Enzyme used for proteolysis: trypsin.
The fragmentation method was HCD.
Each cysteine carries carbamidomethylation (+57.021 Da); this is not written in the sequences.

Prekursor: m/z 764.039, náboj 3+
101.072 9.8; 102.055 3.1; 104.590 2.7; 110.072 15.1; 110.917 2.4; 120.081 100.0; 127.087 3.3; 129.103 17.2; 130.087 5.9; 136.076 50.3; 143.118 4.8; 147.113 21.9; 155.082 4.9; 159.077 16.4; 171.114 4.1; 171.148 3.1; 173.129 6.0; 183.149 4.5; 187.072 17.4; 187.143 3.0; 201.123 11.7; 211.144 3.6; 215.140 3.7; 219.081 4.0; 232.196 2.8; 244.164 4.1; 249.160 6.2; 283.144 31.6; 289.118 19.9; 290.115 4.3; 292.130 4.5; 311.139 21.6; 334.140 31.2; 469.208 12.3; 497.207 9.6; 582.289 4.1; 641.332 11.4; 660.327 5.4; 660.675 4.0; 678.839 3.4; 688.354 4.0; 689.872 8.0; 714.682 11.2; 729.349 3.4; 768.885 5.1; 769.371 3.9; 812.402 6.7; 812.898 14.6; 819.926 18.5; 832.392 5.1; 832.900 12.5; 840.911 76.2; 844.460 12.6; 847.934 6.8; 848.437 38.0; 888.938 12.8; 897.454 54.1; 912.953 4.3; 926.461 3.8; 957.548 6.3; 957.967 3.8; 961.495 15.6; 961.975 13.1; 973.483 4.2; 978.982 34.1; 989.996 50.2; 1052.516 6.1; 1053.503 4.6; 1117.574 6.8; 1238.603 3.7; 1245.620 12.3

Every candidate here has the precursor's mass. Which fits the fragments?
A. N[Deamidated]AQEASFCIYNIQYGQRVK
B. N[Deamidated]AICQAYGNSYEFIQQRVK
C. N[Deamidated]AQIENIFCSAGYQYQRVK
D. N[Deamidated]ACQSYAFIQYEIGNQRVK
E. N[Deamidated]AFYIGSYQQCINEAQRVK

Choose E, N[Deamidated]AFYIGSYQQCINEAQRVK.

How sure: high
Matched peaks: imm(Q) 101.072 | imm(E) 102.055 | imm(F) 120.081 | y1-H2O 129.103 | y1-NH3 130.087 | imm(Y) 136.076 | internal IG-CO 143.118 | y1 147.113 | a2 159.077 | internal IG 171.114 | b2 187.072 | internal FY-CO 283.144 | internal YQ 292.130 | internal FY 311.139 | b3 334.140 | a4 469.208 | b4 497.207 | y11-NH3^2 678.839 | y12^2 768.885 | y13^2 812.402 | y14-NH3^2 832.392 | y14^2 840.911 | y7 844.460 | y15-NH3^2 888.938 | y15^2 897.454 | y8 957.548 | y16^2 978.982 | y17^2 1052.516 | y9 1117.574 | y10 1245.620